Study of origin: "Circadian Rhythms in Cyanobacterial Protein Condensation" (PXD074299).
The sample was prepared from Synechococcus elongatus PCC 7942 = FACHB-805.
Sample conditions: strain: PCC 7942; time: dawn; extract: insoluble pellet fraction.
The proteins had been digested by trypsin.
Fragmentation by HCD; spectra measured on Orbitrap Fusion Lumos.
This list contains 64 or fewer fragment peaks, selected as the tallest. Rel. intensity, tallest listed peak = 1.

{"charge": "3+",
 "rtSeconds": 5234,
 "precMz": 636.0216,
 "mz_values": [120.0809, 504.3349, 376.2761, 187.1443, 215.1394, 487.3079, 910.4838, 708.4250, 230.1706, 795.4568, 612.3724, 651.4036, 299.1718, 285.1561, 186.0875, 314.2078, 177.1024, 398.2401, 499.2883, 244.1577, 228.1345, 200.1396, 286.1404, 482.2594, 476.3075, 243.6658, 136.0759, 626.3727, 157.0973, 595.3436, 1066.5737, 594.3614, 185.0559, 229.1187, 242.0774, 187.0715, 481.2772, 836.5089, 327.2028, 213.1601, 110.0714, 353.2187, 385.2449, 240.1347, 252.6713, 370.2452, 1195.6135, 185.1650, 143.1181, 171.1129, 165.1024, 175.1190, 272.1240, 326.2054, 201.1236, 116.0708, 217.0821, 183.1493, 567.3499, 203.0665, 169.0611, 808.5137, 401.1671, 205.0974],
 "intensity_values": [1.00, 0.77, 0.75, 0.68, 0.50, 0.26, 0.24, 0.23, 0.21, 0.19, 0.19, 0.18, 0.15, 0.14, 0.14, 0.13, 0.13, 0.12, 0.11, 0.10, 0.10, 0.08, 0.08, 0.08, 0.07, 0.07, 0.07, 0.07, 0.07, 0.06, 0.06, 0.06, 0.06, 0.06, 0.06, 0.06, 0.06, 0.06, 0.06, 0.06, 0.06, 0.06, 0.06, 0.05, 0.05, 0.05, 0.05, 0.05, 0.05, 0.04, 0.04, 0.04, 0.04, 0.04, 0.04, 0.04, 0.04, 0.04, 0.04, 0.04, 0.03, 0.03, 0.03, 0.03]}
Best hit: TLVANLVEGVDSGFQK(tmt)
Conf.: 0.99
Mods: a TMT 6/10/11-plex tag on K16
Calculated mass: 1905.0410 Da
Share of listed intensity explained: 90%
Protein match: Large ribosomal subunit protein uL6 (rplF, Q31L21)
Protein positions: 70-85
Neutral mass: 1905.043 Da
Fragment annotation:
m/z 120.08: immonium F
m/z 504.33: y2+
m/z 376.28: y1+
m/z 187.14: a2+
m/z 215.14: b2+
m/z 487.31: y2-NH3+
m/z 910.48: y6+
m/z 708.43: y4+
m/z 230.17: intact tag
m/z 795.46: y5+
m/z 612.37: b6+
m/z 651.40: y3+
m/z 299.17: int ANL
m/z 285.16: int VAN
m/z 186.09: int AN
m/z 314.21: b3+
m/z 177.10: int GF-CO
m/z 398.24: int LVAN
m/z 499.29: b5+
m/z 244.16: y2-NH3++
m/z 228.13: int NL
m/z 200.14: int NL-CO
m/z 286.14: int VEG
m/z 482.26: b5-NH3+
m/z 157.10: int GV
m/z 595.34: b6-NH3+
m/z 1066.57: y8+
m/z 594.36: b6-H2O+
m/z 185.06: int DS-H2O
m/z 229.12: int VE
m/z 187.07: int EG
m/z 481.28: b5-H2O+
m/z 327.20: int NLV
m/z 213.16: int LV
m/z 385.24: b4+
m/z 252.67: y2++
m/z 1195.61: y9+
m/z 185.17: int LV-CO
m/z 143.12: int VA-CO
m/z 171.11: int VA
m/z 272.12: int GVD
m/z 326.21: y3++
m/z 201.12: int VE-CO
m/z 203.07: int DS
m/z 169.06: int EG-H2O
m/z 401.17: int EGVD
m/z 205.10: int GF